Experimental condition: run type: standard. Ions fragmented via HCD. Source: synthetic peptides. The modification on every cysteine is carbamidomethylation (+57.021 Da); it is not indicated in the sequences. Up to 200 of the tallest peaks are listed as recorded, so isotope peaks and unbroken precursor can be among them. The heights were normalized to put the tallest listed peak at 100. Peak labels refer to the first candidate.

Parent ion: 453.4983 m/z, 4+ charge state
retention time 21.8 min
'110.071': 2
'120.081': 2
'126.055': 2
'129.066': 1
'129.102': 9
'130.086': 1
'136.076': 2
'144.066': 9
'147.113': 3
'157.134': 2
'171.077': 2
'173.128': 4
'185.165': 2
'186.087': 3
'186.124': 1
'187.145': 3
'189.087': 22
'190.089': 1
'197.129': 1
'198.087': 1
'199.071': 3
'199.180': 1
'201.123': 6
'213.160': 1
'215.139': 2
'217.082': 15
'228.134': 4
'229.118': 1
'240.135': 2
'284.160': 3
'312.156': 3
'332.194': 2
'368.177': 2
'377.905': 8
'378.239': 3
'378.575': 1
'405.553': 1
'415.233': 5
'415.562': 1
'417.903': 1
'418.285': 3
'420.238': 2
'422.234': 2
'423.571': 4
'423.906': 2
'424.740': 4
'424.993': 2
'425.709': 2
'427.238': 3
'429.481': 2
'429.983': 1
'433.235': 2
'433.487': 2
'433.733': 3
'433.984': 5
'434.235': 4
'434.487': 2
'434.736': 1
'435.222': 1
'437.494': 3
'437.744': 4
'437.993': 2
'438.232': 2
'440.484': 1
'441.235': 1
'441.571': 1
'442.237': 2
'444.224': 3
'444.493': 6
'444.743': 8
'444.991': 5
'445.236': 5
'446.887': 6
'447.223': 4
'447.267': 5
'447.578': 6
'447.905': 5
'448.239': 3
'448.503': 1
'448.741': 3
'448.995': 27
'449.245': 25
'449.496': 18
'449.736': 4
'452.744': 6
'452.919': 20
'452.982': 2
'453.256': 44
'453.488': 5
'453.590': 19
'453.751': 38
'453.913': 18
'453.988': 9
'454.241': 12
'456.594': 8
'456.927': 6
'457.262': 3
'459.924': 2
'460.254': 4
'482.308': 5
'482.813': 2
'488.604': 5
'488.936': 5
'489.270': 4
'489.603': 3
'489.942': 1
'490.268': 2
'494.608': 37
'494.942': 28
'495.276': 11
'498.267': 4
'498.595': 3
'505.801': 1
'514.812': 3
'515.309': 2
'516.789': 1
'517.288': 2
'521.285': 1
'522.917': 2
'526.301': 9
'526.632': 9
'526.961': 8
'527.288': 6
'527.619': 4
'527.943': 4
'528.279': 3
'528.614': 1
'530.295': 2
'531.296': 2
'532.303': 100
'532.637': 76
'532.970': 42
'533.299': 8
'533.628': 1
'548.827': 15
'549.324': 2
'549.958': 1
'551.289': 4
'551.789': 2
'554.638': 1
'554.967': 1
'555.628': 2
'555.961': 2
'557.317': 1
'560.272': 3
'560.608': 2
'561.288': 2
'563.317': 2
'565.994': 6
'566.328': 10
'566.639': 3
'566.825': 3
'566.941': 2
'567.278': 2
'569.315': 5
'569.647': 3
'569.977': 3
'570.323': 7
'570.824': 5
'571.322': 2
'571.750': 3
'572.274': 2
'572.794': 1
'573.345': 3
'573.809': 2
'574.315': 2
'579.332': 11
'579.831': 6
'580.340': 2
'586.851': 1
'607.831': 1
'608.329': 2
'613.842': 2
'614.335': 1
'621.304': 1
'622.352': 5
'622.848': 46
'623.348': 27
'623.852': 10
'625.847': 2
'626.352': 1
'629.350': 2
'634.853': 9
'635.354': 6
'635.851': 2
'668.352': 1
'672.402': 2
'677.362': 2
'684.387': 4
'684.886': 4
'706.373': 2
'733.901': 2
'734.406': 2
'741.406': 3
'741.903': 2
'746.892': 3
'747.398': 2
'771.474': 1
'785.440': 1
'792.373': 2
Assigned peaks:
147.11: y1 +K
569.32: y4 +ERH
706.37: y5 +H
516.79: y8++ +QVV
566.33: y9++ +V
634.85: y10++ +H
423.57: y10+++
684.39: y11++ +V
456.59: y11+++
741.41: y12++ +N
494.61: y12+++
532.30: y13+++ +L
424.74: y14++++ +T
217.08: b2 +DT
555.63: b14+++
129.10: y1-H2O
130.09: y1-NH3
557.32: y9-H2O++
625.85: y10-H2O++
199.07: b2-H2O
312.16: b3-H2O
189.09: a2
449.00: parent-H2O++++
449.25: parent-NH3++++
187.15: internal TL-CO
197.13: internal TL-H2O
215.14: internal TL
228.13: internal LN
560.27: internal HERH
110.07: immonium H
190.09: a2 isotope
423.91: y10+++ isotope
424.99: y14++++ isotope
449.50: parent-NH3++++ isotope
456.93: y11+++ isotope
457.26: y11+++ 2nd isotope
494.94: y12+++ isotope
495.28: y12+++ 2nd isotope
517.29: y8++ isotope
532.64: y13+++ isotope
532.97: y13+++ 2nd isotope
555.96: b14+++ isotope
566.83: y9++ isotope
626.35: y10-H2O++ isotope
635.35: y10++ isotope
635.85: y10++ 2nd isotope
684.89: y11++ isotope
741.90: y12++ isotope
Candidate: DTLNVHVQVVHERHK
Certainty: firm
Formula: C78H127N27O23
Monoisotopic mass: 1809.9598 Da
Precursor error: +2.4 ppm
Precursor neutral mass: 1809.964 Da
Stretches of unproven order: Q8-V10, E12-H14